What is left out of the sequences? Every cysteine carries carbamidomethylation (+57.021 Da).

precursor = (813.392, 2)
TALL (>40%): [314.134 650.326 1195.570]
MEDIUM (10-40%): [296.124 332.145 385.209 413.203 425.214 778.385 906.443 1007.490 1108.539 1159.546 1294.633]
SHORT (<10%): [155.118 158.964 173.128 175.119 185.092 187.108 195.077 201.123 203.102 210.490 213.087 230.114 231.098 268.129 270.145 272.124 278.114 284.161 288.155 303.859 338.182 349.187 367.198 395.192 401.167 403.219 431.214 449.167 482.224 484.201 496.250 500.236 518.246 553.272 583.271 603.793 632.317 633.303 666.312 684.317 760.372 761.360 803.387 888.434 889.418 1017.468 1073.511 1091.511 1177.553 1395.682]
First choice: ETTVSTTQQPGASYR
Match probability: 99%
Mods: none
Source protein: RDD family protein (NVIE_011420, A0A060HQC1)
Observed mass: 1624.769 Da
Explained peaks: 173.128 (internal-TV-CO); 175.119 (y1); 187.108 (internal-VS); 201.123 (internal-TV); 203.102 (a2); 213.087 (b2-H2O); 230.114 (internal-TQ); 231.098 (b2); 270.145 (internal-TVS-H2O); 288.155 (internal-TVS); 314.134 (b3-H2O); 332.145 (b3); 338.182 (y2); 403.219 (a4); 413.203 (b4-H2O); 425.214 (y3); 431.214 (b4); 496.250 (y4); 500.236 (b5-H2O); 518.246 (b5); 553.272 (y5); 632.317 (y6-H2O); 633.303 (y6-NH3); 650.326 (y6); 760.372 (y7-H2O); 761.360 (y7-NH3); 778.385 (y7); 888.434 (y8-H2O); 889.418 (y8-NH3); 906.443 (y8); 1007.490 (y9); 1073.511 (b10); 1091.511 (y10-NH3); 1108.539 (y10); 1177.553 (y11-H2O); 1195.570 (y11); 1294.633 (y12); 1395.682 (y13)

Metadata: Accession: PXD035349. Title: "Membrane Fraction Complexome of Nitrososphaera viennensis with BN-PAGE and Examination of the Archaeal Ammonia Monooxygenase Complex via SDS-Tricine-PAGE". The sample originates from Nitrososphaera viennensis EN76. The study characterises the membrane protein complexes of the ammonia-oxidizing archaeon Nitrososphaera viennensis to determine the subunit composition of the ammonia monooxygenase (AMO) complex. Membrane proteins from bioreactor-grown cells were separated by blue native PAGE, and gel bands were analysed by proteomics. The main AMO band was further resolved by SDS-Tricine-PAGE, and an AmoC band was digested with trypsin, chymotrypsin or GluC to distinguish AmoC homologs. Sample details: strain: EN76; material: membrane fraction; medium: freshwater medium with ammonium chloride and pyruvate; setting: continuous bioreactor culture; extract: n-dodecyl-beta-D-maltoside solubilised membrane proteins, gel bands. Proteolysis was carried out with trypsin. Acquisition instrument: Q Exactive HF. Where isotope peaks gave a fragment's charge, it was converted to its singly charged m/z.